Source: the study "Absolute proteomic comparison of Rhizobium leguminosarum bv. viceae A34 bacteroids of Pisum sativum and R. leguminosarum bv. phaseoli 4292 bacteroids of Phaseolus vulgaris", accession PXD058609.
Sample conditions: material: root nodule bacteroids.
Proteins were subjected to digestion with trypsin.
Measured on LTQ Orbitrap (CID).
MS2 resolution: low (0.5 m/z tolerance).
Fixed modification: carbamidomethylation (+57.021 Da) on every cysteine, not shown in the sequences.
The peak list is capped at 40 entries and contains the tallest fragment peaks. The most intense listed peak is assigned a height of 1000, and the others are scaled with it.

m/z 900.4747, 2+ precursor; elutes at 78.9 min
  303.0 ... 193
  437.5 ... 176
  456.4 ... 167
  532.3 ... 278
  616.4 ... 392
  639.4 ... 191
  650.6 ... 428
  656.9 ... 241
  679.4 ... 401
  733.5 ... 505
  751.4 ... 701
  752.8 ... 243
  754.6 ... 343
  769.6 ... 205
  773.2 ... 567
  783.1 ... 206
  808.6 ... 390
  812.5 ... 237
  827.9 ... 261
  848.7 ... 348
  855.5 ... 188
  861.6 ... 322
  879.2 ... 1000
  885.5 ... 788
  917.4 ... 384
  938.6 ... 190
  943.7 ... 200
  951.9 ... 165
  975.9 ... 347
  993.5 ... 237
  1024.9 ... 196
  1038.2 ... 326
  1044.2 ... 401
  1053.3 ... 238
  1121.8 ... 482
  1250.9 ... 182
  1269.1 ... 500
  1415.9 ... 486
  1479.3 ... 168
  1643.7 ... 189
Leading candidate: SPAEFFELQTSFIRK
Posterior probability: 0.98
Could also be: none in contention
Modifications: none
Mass error: +5.3 ppm
Intensity explained: 35%
Cleavages seen: 7 of 14
Protein match: Phasin (E0H31_22585, A0A8G2IZX3)
Location: 94-108
Organism: Rhizobium leguminosarum
Precursor neutral mass: 1798.935 Da
Order not shown by the fragments: S1-A3, E7-Q9, S11-R14
Assigned peaks:
  303.0 ... 193 ?
  437.5 ... 176 ?
  456.4 ... 167 ?
  532.3 ... 278 b5
  616.4 ... 392 ?
  639.4 ... 191 ?
  650.6 ... 428 y5
  656.9 ... 241 ?
  679.4 ... 401 b6
  733.5 ... 505 ?
  751.4 ... 701 y6
  752.8 ... 243 ?
  754.6 ... 343 ?
  769.6 ... 205 ?
  773.2 ... 567 y12(2+)
  783.1 ... 206 ?
  808.6 ... 390 b7 or y13(2+)
  812.5 ... 237 ?
  827.9 ... 261 b14(2+)
  848.7 ... 348 ?
  855.5 ... 188 ?
  861.6 ... 322 ?
  879.2 ... 1000 ?
  885.5 ... 788 ?
  917.4 ... 384 ?
  938.6 ... 190 ?
  943.7 ... 200 ?
  951.9 ... 165 ?
  975.9 ... 347 ?
  993.5 ... 237 ?
  1024.9 ... 196 ?
  1038.2 ... 326 ?
  1044.2 ... 401 ?
  1053.3 ... 238 ?
  1121.8 ... 482 y9
  1250.9 ... 182 y10-18
  1269.1 ... 500 y10
  1415.9 ... 486 y11
  1479.3 ... 168 ?
  1643.7 ... 189 ?